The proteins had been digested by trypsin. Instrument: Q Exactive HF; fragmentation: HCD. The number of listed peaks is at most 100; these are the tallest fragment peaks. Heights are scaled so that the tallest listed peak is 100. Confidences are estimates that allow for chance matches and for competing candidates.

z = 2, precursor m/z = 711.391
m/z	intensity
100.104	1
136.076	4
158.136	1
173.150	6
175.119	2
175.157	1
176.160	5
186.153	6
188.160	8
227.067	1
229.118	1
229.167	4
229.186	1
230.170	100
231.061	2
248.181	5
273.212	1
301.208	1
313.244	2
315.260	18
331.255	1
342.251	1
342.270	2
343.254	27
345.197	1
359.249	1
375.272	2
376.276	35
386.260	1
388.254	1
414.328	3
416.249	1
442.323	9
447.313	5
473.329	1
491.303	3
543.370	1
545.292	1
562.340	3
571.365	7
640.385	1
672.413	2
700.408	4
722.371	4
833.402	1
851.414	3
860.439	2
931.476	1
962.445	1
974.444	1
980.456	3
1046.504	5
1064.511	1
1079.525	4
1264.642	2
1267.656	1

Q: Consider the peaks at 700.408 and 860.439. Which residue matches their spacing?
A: The spacing of 160.031 matches cysteine (C) with carbamidomethylation, whose residue mass is 160.031.

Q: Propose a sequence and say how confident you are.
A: [+229.1629]-IVEEC[+57.0215]ADK[+229.1629]
Conf.: very high, 99%

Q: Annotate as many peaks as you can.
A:
| m/z | ion |
|---|---|
| 376.276 | y1 |
| 491.303 | y2 |
| 562.340 | y3 |
| 722.371 | y4 |
| 851.414 | y5 |
| 980.456 | y6 |
| 1079.525 | y7 |
| 343.254 | b1 |
| 442.323 | b2 |
| 571.365 | b3 |
| 700.408 | b4 |
| 860.439 | b5 |
| 931.476 | b6 |
| 1046.504 | b7 |
| 359.249 | y1-NH3 |
| 833.402 | y5-H2O |
| 962.445 | y6-H2O |
| 315.260 | a1 |
| 414.328 | a2 |
| 543.370 | a3 |
| 672.413 | a4 |
| 229.118 | VE internal |
| 230.170 | whole tag |

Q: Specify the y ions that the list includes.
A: y1, y2, y3, y4, y5, y6 and y7.